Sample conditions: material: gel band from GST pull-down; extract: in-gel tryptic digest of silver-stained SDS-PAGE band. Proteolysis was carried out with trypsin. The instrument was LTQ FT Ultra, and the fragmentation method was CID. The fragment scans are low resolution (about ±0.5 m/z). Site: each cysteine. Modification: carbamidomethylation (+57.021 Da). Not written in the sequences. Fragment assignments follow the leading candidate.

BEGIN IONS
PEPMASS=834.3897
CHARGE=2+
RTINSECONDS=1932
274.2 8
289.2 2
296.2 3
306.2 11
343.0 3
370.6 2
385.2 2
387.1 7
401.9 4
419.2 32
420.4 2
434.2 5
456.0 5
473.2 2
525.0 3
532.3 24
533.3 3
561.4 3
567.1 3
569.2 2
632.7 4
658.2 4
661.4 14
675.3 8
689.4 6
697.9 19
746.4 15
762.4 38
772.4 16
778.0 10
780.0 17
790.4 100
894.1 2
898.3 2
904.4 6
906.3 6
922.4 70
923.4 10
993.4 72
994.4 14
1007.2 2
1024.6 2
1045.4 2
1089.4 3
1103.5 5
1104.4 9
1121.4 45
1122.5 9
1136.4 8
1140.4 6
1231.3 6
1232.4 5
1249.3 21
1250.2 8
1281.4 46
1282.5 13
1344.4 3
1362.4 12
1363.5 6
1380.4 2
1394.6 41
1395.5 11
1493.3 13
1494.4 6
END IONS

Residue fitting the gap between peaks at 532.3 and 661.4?
Delta = 129.1; match: glutamate (E) (residue mass 129.0).

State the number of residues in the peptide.
The peptide has 13 residues.

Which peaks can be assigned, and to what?
274.2 = b_2 | 306.2 = y_2 | 387.1 = b_3 | 419.2 = y_3 | 420.4 = y_3 13C | 532.3 = y_4 | 533.3 = y_4 13C | 561.4 = y_9²⁺ | 658.2 = b_5-NH3 | 661.4 = y_5 | 675.3 = b_5 | 697.9 = y_11²⁺ | 746.4 = b_6 | 762.4 = y_6 | 778.0 = y_12²⁺ | 904.4 = y_7-H2O | 906.3 = b_7 | 922.4 = y_7 | 923.4 = y_7 13C | 993.4 = y_8 | 994.4 = y_8 13C | 1007.2 = b_8 | 1103.5 = y_9-H2O | 1104.4 = y_9-NH3 | 1121.4 = y_9 | 1122.5 = y_9 13C | 1136.4 = b_9 | 1249.3 = b_10 | 1250.2 = b_10 13C | 1281.4 = y_10 | 1282.5 = y_10 13C | 1362.4 = b_11 | 1363.5 = b_11 13C | 1394.6 = y_11 | 1395.5 = y_11 13C

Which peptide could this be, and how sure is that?
LCLCQACTEILMR (prob. 99%)

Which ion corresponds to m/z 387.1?
You are looking at b_3 at m/z 387.1, which corresponds to the first 3 residues (LCL), charge 1+.

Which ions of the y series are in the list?
y2, y3, y4, y5, y6, y7, y8, y9, y10, y11 and y12.

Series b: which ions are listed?
b2, b3, b5, b6, b7, b8, b9, b10 and b11.

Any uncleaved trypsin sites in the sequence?
No site was missed.